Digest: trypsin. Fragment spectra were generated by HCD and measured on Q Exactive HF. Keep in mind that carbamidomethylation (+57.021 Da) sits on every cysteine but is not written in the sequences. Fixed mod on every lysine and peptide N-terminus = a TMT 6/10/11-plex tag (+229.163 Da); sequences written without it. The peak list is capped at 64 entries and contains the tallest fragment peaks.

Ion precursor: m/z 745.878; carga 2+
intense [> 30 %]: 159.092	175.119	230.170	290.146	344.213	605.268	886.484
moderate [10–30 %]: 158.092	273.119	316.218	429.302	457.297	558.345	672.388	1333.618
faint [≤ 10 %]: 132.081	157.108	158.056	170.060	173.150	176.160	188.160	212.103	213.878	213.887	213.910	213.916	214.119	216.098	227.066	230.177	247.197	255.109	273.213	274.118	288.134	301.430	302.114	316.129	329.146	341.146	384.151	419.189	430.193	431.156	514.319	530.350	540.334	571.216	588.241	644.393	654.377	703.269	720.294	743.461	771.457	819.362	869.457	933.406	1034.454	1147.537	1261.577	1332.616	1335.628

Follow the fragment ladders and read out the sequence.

With a charge of 2+, the precursor at m/z 745.878 amounts to 1489.741 Da as a neutral molecule.

The y ladder begins at 19.018 (water plus a proton) and is read from the C-terminus:
y1 175.119: +156.101 = R
y2 290.146: +115.027 = D
y3 419.189: +129.043 = E
y4 605.268: +186.079 = W
y5 720.294: +115.026 = D
y6 819.362: +99.068 = V
y7 933.406: +114.044 = N
y8 1034.454: +101.048 = T
y9 1147.537: +113.083 = L/I
What remains between the final y ion and the whole peptide (MH+)? 343.21 = N with the terminal +229.16

For the b series, read from the N-terminus and start from a proton (1.007):
b1 344.213: +343.206 = N with the terminal +229.16
b2 457.297: +113.084 = L/I
b3 558.345: +101.048 = T
b4 672.388: +114.043 = N
b5 771.457: +99.069 = V
b6 886.484: +115.027 = D

matched_peptide = NLTNVDWEDR; calculated_mass = 1489.736 Da. Note that the steps do not separate L from I.

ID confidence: 0.99
Peak labels: y1-H2O 157.108; y1-NH3 158.092; immonium W 159.092; y1 175.119; internal NV 214.119; internal TN 216.098; cleaved tag 230.170; y2-NH3 273.119; internal DW-CO 274.118; internal WE-CO 288.134; y2 290.146; internal DW 302.114; internal WE 316.129; a1 316.218; internal NVD 329.146; b1 344.213; y3 419.189; a2 429.302; internal TNVD 430.193; internal DWE 431.156; b2 457.297; a3 530.350; b3-H2O 540.334; b3 558.345; y4-NH3 588.241; y4 605.268; a4 644.393; b4-H2O 654.377; b4 672.388; y5-NH3 703.269; y5 720.294; a5 743.461; b5 771.457; y6 819.362; b6-NH3 869.457; b6 886.484; y7 933.406; y8 1034.454; y9 1147.537